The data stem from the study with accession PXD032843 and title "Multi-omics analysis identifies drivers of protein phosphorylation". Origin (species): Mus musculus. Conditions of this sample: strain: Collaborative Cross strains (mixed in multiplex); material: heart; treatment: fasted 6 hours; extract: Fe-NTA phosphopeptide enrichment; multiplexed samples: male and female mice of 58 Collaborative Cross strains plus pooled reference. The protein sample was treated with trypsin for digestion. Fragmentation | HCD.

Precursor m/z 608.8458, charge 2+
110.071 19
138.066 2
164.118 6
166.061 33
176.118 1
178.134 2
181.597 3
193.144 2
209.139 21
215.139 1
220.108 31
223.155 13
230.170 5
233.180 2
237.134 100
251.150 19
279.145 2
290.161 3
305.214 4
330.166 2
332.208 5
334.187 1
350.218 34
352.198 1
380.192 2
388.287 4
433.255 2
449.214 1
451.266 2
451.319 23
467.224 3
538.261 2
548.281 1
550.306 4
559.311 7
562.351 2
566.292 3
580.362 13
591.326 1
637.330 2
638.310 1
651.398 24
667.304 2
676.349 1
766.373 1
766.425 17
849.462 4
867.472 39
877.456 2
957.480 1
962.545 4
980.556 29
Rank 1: [Acetyl]-AAVQAPGEK[TMTpro] (confidence 90%)
Mods: acetylation on the N-terminus and a TMTpro tag on K9 | Molecular formula: C47[13C]7H90N12[15N]2O17 | Calculated monoisotopic mass: 1215.6784 Da | Precursor error: -1.1 ppm | Explained intensity: 9% | Bonds covered: 2 of 8 | Observed mass: 1215.677 Da
Matched peaks: 305.214 tag ion; 451.319 y1; 562.351 y2-H2O; 580.362 y2; 637.330 b7; 766.373 b8